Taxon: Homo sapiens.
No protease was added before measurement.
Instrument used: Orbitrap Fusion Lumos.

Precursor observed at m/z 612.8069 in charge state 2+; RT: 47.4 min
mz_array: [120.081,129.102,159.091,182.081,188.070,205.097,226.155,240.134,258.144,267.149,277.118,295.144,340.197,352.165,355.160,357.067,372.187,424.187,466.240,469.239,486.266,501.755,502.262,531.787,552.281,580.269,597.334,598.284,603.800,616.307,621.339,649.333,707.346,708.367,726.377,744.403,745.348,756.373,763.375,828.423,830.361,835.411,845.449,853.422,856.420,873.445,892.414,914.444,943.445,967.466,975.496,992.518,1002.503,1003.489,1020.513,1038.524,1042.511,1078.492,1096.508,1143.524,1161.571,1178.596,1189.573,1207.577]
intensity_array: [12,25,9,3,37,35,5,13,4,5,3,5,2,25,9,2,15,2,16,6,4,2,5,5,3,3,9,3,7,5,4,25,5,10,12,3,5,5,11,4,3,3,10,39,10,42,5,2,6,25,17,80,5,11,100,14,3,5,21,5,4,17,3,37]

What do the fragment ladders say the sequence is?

The precursor ion (m/z 612.8069, charge 2+) has a neutral mass of 1223.599 Da.

y series, read from the C-terminus, beginning at water plus a proton (19.018):
y1 205.097: +186.079 = W
y2 352.165: +147.068 = F
y ion 756.373: +404.208 = an unread stretch
y ion 853.422: +97.049 = P
y ion 967.466: +114.044 = N
y ion 1096.508: +129.042 = E
Gap from the last y ion to MH+: 128.10 = K

b series read N-terminus first; origin at a proton (1.007):
b2 258.144: +257.137 = a gap that may be E + K, or R + T (this step gives no order)
b3 372.187: +114.043 = N
b4 469.239: +97.052 = P
b5 597.334: +128.095 = K
b6 726.377: +129.043 = E
b7 873.445: +147.068 = F
b8 1020.513: +147.068 = F
Gap from the last b ion to MH+ - H2O: 186.08 = W

This spectrum was matched to KENPKEFFW, which has a computed mass of 1223.598 Da.

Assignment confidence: very high
Annotated peaks: 120.081 is immonium F; 159.091 is immonium W; 205.097 is y1; 226.155 is int. PK; 240.134 is b2-H2O; 258.144 is b2; 267.149 is int. FF-CO; 277.118 is int. EF; 295.144 is int. FF; 340.197 is int. NPK; 352.165 is y2; 355.160 is b3-NH3; 372.187 is b3; 424.187 is int. EFF; 469.239 is b4; 501.755 is b8-H2O(2+); 502.262 is int. PKEF; 552.281 is int. KEFF; 597.334 is b5; 603.800 is precursor-H2O(2+); 649.333 is int. PKEFF; 708.367 is b6-H2O; 726.377 is b6; 756.373 is y5; 835.411 is y6-H2O; 845.449 is a7; 853.422 is y6; 856.420 is b7-NH3; 873.445 is b7; 967.466 is y7; 992.518 is a8; 1002.503 is b8-H2O; 1003.489 is b8-NH3; 1020.513 is b8; 1078.492 is y8-H2O; 1096.508 is y8